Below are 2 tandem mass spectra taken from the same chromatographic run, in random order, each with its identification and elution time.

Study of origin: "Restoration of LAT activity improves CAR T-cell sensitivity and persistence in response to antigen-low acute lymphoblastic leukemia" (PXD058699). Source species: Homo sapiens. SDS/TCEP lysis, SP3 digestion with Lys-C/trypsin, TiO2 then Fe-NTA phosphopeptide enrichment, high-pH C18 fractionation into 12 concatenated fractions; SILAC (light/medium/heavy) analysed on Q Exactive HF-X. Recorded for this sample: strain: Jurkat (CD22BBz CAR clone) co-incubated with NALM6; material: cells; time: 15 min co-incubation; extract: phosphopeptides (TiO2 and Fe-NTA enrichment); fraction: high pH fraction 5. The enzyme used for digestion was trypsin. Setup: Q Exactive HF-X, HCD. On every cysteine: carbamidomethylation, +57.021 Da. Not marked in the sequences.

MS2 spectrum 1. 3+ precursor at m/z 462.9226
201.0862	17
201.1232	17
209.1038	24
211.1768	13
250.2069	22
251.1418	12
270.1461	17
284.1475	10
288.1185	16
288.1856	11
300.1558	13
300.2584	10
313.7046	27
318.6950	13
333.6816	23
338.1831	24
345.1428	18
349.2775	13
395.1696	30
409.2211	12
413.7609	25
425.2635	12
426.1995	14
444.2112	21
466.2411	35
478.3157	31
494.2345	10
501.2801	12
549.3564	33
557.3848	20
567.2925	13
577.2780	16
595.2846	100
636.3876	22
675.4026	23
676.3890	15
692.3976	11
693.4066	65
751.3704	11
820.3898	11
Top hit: TVHAGEVGSAEVVK[+4.0251]
Chance of being right: 99%
Annotation: 595.2846: b6, 693.4066: y7, 466.2411: b5, 549.3564: y5, 478.3157: y4, 395.1696: int(HAGE), 338.1831: b3, 209.1038: int(HA), 675.4026: y7-H2O, 250.2069: y2, 636.3876: y6, 345.1428: int(GSAE), 201.0862: int(AE), 201.1232: b2, 577.2780: b6-H2O, 288.1185: int(SAE), 676.3890: y7-NH3, 300.1558: int(AEV), 349.2775: y3, 318.6950: y6²⁺, 567.2925: a6, 409.2211: b4, 751.3704: b8, 820.3898: b9-H2O
RT (min): 29.1

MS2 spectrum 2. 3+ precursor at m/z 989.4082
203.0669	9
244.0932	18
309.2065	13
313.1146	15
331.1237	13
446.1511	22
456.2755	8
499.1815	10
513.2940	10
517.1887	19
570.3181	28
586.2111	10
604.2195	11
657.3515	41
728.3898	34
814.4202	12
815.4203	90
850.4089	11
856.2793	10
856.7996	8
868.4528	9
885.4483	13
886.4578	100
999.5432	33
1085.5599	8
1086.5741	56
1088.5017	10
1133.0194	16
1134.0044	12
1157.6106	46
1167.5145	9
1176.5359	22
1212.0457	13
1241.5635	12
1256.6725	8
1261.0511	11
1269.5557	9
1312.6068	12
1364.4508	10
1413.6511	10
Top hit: DSQDASAEQS[+79.9663]DHDDEVASLASASGGFGTK[+4.0251]
Chance of being right: 98%
Annotation: 886.4578: y10, 815.4203: y9, 1086.5741: y12, 1157.6106: y13, 657.3515: y7, 728.3898: y8, 999.5432: y11, 570.3181: y6, 1176.5359: y24-H3PO4²⁺, 446.1511: b4, 517.1887: b5, 244.0932: int(QD), 1133.0194: y23-H3PO4²⁺, 313.1146: b3-H2O, 1212.0457: y25-H3PO4²⁺, 309.2065: y3, 331.1237: b3, 1261.0511: y25²⁺, 604.2195: b6, 513.2940: y5, 499.1815: b5-H2O, 586.2111: b6-H2O, 203.0669: b2, 868.4528: y10-H2O, 1269.5557: y26-H3PO4²⁺, 1256.6725: y14, 456.2755: y4
RT (min): 80.1